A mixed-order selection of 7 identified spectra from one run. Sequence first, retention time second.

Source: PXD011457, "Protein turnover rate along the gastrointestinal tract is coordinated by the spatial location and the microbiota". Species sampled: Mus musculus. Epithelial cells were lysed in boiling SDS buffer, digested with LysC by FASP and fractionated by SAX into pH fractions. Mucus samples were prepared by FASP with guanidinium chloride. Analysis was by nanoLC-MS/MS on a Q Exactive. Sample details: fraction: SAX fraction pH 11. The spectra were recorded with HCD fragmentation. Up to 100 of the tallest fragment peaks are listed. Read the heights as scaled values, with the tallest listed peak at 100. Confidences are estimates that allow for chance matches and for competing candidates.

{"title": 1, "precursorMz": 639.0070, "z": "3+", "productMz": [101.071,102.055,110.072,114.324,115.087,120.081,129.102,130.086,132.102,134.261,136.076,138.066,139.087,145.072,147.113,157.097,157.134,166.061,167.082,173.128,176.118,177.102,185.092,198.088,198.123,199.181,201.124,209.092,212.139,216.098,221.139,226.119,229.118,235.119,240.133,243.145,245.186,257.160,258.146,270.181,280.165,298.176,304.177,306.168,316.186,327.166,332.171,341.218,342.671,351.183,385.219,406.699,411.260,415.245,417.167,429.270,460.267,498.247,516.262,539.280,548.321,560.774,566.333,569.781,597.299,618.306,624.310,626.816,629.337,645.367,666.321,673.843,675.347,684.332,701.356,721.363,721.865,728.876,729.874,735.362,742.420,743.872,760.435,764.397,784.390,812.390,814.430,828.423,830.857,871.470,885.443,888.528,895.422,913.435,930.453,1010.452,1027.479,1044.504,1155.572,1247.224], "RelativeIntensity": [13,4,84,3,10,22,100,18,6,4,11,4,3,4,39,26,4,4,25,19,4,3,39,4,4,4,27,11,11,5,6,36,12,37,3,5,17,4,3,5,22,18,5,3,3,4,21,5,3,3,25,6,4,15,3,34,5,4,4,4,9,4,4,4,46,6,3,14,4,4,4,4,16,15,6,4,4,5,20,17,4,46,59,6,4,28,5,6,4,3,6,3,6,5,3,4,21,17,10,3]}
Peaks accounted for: 101.071 immonium Q | 102.055 immonium E | 110.072 immonium H | 132.102 y1 | 157.097 int(PS-CO) | 167.082 int(PS-H2O) | 185.092 int(PS) | 198.088 int(SQ-H2O) | 201.124 a2 | 216.098 int(SQ) | 229.118 b2 | 235.119 int(PH) | 243.145 int(NK) | 245.186 y2 | 280.165 int(PSL-H2O) | 298.176 int(PSL) | 332.171 int(PPH) | 342.671 b6++ | 385.219 b3 | 406.699 b7++ | 411.260 y4-H2O | 429.270 y4 | 460.267 int(KPPH) | 548.321 y5-H2O | 566.333 y5 | 569.781 b10-NH3++ | 597.299 b5 | 618.306 b11-NH3++ | 626.816 b11++ | 629.337 int(PPHPSL) | 645.367 y6-H2O | 666.321 b6-H2O | 675.347 b12++ | 684.332 b6 | 735.362 b13-NH3++ | 742.420 y7-H2O | 743.872 b13++ | 760.435 y7 | 784.390 a7 | 812.390 b7 | 885.443 a8 | 888.528 y8 | 895.422 b8-H2O | 913.435 b8 | 1010.452 b9-NH3 | 1027.479 b9 | 1155.572 b10
Possible sequences:
* VERPDSQTNKPPHPSLL [almost certain]
Retention time: 49.6 min

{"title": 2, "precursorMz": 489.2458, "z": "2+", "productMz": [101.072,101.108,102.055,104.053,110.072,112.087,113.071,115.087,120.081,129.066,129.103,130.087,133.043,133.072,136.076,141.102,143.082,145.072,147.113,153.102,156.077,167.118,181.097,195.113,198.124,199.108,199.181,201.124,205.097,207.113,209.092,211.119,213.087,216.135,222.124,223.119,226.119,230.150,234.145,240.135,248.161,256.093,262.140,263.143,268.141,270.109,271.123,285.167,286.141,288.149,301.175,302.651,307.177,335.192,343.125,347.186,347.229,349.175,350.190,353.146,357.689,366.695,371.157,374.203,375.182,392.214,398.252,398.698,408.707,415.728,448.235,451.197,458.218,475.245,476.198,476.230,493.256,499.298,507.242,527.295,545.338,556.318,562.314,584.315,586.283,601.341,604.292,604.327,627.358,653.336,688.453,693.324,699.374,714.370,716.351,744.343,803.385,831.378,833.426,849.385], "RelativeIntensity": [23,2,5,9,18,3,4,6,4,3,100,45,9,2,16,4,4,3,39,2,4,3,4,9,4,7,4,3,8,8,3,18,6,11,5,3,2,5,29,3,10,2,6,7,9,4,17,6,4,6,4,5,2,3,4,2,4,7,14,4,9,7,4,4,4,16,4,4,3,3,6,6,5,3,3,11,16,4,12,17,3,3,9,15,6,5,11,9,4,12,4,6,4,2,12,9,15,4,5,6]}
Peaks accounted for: 101.072 a1 | 101.108 immonium K | 102.055 immonium E | 112.087 immonium R-NH3 | 129.066 b1 | 129.103 y1-H2O | 130.087 y1-NH3 | 133.043 immonium C(cam) | 147.113 y1 | 216.135 y2-H2O | 234.145 y2 | 268.141 b2-NH3 | 285.167 b2 | 398.252 b3 | 451.197 y4 | 499.298 a4 | 527.295 b4 | 556.318 a5 | 584.315 b5 | 693.324 y6 | 716.351 a6 | 744.343 b6 | 803.385 a7 | 831.378 b7
Possible sequences:
* [Carbamidomethyl]-ARLEGC[Carbamidomethyl]SK [highly likely]
Retention time: 5.4 min

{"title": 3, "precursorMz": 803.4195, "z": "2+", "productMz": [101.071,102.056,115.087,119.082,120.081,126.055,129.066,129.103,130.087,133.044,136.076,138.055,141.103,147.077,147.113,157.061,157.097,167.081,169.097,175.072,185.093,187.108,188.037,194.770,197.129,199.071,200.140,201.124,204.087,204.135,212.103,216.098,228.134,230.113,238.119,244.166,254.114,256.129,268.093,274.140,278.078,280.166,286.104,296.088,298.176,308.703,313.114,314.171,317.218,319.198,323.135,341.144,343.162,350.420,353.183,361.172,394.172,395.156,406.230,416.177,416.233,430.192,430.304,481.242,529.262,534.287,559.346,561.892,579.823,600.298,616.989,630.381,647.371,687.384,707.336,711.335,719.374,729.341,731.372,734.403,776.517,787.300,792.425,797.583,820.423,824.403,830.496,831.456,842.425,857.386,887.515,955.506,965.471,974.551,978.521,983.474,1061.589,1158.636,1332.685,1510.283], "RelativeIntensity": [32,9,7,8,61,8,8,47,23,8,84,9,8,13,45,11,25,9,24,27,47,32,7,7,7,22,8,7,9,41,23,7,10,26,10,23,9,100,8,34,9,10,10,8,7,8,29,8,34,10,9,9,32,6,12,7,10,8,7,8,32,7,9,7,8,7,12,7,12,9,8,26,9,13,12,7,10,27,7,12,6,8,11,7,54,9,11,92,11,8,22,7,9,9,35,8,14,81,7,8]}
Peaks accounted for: 102.056 immonium E | 129.103 y1-H2O | 130.087 y1-NH3 | 147.077 a2 | 147.113 y1 | 157.061 b2-H2O | 175.072 b2 | 187.108 y2-NH3 | 204.135 y2 | 256.129 b3-H2O | 274.140 b3 | 314.171 int(LAE) | 317.218 y3 | 343.162 b4-H2O | 361.172 b4 | 416.177 int(PSSGS) | 430.192 b5-H2O | 430.304 y4 | 529.262 int(PSSGSL) | 559.346 y5 | 579.823 y12++ | 630.381 y6 | 830.496 y8 | 887.515 y9 | 974.551 y10 | 1061.589 y11 | 1158.636 y12
Possible sequences:
* SSVSSPSSGSLAELLGK [almost certain]
Retention time: 95.9 min

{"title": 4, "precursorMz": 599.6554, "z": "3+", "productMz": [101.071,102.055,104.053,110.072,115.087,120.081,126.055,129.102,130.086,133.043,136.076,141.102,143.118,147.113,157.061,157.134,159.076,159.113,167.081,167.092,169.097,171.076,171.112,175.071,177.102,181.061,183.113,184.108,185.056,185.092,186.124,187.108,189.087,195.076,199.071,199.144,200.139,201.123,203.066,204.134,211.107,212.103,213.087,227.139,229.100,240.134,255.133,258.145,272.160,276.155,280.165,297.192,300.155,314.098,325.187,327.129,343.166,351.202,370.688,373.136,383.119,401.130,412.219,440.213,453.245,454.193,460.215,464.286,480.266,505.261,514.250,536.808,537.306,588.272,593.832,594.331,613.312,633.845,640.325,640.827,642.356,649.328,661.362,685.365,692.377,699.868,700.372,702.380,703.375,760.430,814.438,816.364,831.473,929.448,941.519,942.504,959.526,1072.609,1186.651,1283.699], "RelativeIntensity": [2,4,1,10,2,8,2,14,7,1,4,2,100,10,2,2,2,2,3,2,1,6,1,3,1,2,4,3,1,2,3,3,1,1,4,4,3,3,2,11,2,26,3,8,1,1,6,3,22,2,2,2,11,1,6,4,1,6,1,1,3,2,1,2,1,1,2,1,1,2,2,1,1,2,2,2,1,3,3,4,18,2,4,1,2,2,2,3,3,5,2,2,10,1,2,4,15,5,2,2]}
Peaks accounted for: 101.071 immonium Q | 102.055 immonium E | 129.102 y1-H2O | 130.086 y1-NH3 | 143.118 a1 | 147.113 y1 | 171.112 b1 | 184.108 int(PN-CO) | 185.092 int(DP-CO) | 212.103 int(PN) | 213.087 int(DP) | 258.145 y2-H2O | 272.160 a2 | 276.155 y2 | 300.155 b2 | 325.187 int(PNI) | 327.129 int(DPN) | 440.213 int(DPNI) | 453.245 int(PNIQ) | 480.266 y8++ | 505.261 y4 | 514.250 b4 | 536.808 y9++ | 537.306 y9++ isotope | 593.832 y10++ | 594.331 y10++ isotope | 633.845 y11-NH3++ | 642.356 y11++ | 661.362 y5 | 699.868 y12++ | 700.372 y12++ isotope | 760.430 y6 | 814.438 y7-NH3 | 831.473 y7 | 941.519 y8-H2O | 942.504 y8-NH3 | 959.526 y8 | 1072.609 y9 | 1186.651 y10 | 1283.699 y11
Possible sequences:
* [Carbamidomethyl]-LEVDPNIQAVRTQEK [highly likely]
Retention time: 65.0 min

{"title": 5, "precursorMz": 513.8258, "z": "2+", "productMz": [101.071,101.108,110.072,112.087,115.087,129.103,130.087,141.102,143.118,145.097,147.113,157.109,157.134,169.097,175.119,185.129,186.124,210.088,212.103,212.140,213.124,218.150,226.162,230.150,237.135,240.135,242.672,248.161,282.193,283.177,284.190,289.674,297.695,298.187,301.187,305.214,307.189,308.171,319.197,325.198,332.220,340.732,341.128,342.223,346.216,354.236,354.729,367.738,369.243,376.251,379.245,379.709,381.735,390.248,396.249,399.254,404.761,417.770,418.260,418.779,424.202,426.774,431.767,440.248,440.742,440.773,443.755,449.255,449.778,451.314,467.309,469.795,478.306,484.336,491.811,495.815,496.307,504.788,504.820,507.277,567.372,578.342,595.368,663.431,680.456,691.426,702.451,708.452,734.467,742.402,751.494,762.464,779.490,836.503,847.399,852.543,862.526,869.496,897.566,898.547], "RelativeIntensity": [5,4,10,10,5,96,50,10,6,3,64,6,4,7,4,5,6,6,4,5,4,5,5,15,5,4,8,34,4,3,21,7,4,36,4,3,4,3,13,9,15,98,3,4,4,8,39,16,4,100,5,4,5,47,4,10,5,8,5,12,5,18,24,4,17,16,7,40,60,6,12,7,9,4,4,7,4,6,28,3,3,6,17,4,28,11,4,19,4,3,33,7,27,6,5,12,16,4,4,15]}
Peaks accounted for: 101.071 immonium Q | 101.108 immonium K | 112.087 immonium R-NH3 | 129.103 y1-H2O | 130.087 y1-NH3 | 141.102 a2 | 147.113 y1 | 169.097 b2 | 230.150 y2-H2O | 248.161 y2 | 289.674 b5-NH3++ | 298.187 b5++ | 301.187 y3-H2O | 307.189 b3-H2O | 308.171 b3-NH3 | 319.197 y3 | 325.198 b3 | 346.216 b6-NH3++ | 354.729 b6++ | 381.735 b7-NH3++ | 390.248 b7++ | 431.767 b8-H2O++ | 440.773 b8++ | 467.309 b4 | 469.795 y8-NH3++ | 478.306 y8++ | 504.820 precursor-H2O++ | 567.372 a5 | 578.342 b5-NH3 | 595.368 b5 | 680.456 a6 | 691.426 b6-NH3 | 702.451 y6 | 708.452 b6 | 751.494 a7 | 762.464 b7-NH3 | 779.490 b7 | 862.526 b8-H2O
Possible sequences:
* APRK[Methyl]QLATK [highly likely]
Retention time: 5.0 min

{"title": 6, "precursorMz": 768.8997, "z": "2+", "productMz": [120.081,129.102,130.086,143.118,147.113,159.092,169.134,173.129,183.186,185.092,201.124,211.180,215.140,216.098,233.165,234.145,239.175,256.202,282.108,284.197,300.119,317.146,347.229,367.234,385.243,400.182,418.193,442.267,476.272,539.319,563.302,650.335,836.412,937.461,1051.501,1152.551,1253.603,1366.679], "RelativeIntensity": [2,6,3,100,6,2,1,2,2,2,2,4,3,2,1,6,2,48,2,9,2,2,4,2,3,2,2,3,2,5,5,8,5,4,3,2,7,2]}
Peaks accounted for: 129.102 y1-H2O | 130.086 y1-NH3 | 143.118 a1 | 147.113 y1 | 159.092 immonium W | 173.129 int(LS-CO) | 201.124 int(LS) | 215.140 int(LT) | 216.098 int(TN) | 234.145 y2 | 256.202 a2 | 284.197 b2 | 317.146 int(TTN) | 347.229 y3 | 367.234 b3-H2O | 385.243 b3 | 418.193 int(TTNT) | 476.272 y4 | 563.302 y5 | 650.335 y6 | 836.412 y7 | 937.461 y8 | 1051.501 y9 | 1152.551 y10 | 1253.603 y11 | 1366.679 y12
Possible sequences:
* [Carbamidomethyl]-ILTTNTWSSELSK [highly likely]
Retention time: 89.1 min

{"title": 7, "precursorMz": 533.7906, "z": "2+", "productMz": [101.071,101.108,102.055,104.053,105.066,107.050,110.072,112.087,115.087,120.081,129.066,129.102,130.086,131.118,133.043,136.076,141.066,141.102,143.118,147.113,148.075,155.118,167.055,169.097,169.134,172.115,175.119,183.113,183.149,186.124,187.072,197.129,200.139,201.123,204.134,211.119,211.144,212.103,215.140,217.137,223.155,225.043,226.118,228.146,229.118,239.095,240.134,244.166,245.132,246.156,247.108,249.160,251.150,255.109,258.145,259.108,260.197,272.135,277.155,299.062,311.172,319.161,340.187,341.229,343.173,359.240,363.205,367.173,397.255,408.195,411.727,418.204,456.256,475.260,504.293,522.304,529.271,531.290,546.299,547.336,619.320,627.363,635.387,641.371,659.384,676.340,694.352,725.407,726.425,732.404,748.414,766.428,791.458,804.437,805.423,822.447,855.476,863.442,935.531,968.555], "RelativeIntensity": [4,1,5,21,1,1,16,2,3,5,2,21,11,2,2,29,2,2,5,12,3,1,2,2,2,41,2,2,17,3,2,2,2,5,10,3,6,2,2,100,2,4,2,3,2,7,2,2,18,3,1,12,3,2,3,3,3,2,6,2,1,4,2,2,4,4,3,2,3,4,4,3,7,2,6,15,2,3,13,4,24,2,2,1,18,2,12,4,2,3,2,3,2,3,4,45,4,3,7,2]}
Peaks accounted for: 101.108 immonium K | 104.053 immonium M | 112.087 immonium R-NH3 | 129.102 y1-H2O | 130.086 y1-NH3 | 136.076 immonium Y | 147.113 y1 | 186.124 y2-H2O | 204.134 y2 | 217.137 a2 | 228.146 int(AR) | 245.132 b2 | 249.160 int(IY-CO) | 272.135 int(RN[Deamidated]) | 277.155 int(IY) | 319.161 y3 | 341.229 int(LAR) | 343.173 int(ARN[Deamidated]) | 408.195 b3 | 411.727 y7++ | 456.256 int(LARN[Deamidated]) | 475.260 y4 | 504.293 int(YLAR) | 529.271 y5-NH3 | 546.299 y5 | 659.384 y6 | 748.414 b6 | 805.423 y7-NH3 | 822.447 y7 | 863.442 b7 | 935.531 y8
Possible sequences:
* MIYLARN[Deamidated]GK [almost certain]
Retention time: 33.5 min